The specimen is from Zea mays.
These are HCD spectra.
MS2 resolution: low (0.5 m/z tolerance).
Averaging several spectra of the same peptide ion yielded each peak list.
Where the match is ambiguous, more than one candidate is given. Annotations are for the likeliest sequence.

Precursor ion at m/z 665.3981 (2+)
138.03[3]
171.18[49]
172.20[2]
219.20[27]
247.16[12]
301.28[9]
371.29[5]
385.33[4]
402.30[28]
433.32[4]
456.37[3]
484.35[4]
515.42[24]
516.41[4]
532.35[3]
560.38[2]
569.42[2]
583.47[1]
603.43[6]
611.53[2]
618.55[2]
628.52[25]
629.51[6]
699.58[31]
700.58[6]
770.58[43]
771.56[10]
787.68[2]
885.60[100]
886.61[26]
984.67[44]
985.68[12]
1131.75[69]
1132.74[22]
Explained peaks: 402.30 (y4), 515.42 (y5 +L), 628.52 (y6 +L), 699.58 (y7 +A), 770.58 (y8 +A), 885.60 (y9 +D), 984.67 (y10 +V), 1131.75 (y11 +F), 560.38 (b5), 985.68 (b10), 385.33 (y4-NH3), 611.53 (y6-NH3), 171.18 (a2), 532.35 (a5), 603.43 (a6), 516.41 (y5 13C), 629.51 (y6 13C), 700.58 (y7 13C), 771.56 (y8 13C), 886.61 (y9 13C), 1132.74 (y11 13C)
Likeliest peptide: VVFVDAALLGVAR
Confidence: 99%
Other contenders: none close
Matched intensity: 87%
Bond coverage: 9 of 12
Order taken from the database: V11-R13